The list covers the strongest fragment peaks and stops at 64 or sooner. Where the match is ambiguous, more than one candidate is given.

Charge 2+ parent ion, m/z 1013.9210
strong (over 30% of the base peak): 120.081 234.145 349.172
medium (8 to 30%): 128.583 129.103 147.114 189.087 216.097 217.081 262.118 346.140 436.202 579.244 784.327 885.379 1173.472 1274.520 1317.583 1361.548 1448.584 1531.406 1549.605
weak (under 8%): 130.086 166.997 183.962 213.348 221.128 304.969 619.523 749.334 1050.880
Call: DTFNTSSTSNSTSSSSSN[+0.9840]SK, probability 99%
Modifications: deamidation on N18
Mass error: +1.4 ppm
Intensity explained: 81%
Taxon: Bacillus subtilis
Measured neutral mass: 2025.827 Da
Fragment ions:
120.081	immonium F
129.103	y1-H2O
130.086	y1-NH3
147.114	y1
189.087	a2
216.097	internal NT
217.081	b2
234.145	y2
262.118	internal FN
346.140	b3-H2O
349.172	y3
436.202	y4
579.244	b5
784.327	y8
885.379	y9
1173.472	y12
1274.520	y13
1361.548	y14
1448.584	y15

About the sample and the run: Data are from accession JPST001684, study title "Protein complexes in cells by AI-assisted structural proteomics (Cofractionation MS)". The sample was taken from Bacillus subtilis subsp. subtilis str. 168. Experimental condition: strain: 168. Digest: trypsin. Which instrument? Q Exactive.